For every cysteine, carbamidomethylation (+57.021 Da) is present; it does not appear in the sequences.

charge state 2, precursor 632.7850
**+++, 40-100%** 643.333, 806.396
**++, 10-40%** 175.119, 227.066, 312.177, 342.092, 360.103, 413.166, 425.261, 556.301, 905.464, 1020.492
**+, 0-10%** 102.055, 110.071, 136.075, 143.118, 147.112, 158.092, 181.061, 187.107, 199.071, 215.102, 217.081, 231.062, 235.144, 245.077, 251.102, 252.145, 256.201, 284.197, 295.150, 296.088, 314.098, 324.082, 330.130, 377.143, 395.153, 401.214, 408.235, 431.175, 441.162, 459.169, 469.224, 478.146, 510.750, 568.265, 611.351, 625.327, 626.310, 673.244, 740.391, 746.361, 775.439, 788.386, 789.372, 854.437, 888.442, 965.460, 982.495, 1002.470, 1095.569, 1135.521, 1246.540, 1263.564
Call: EDDVYSMLHR
Confidence: almost certain, 99%
Other contenders: none found
Theoretical neutral mass: 1263.5554 Da
Precursor error: +0.0 ppm
Share of listed intensity explained: 80%
Observed mass: 1263.555 Da
Order taken from the database: none
Interpreted peaks:
mz,ion
806.396,y6
643.333,y5
342.092,b3-H2O
360.103,b3
175.119,y1
1020.492,y8
556.301,y4
905.464,y7
312.177,y2
227.066,b2-H2O
425.261,y3
136.075,immonium Y
187.107,internal-DV-CO
789.372,y6-NH3
441.162,b4-H2O
431.175,a4
1135.521,y9
295.150,y2-NH3
626.310,y5-NH3
459.169,b4
102.055,a1
245.077,b2
788.386,y6-H2O
217.081,a2
110.071,immonium H
330.130,internal-DDV
231.062,internal-DD
625.327,y5-H2O
251.102,internal-YS
215.102,internal-DV
158.092,y1-NH3
888.442,y7-NH3
510.750,y8²⁺
408.235,y3-NH3
568.265,y9²⁺
469.224,internal-SMLH

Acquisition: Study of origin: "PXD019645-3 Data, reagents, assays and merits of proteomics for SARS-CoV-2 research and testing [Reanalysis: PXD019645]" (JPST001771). Sample details: material: cells. enzyme=trypsin. Tandem mass spectra were obtained on Orbitrap Fusion Lumos.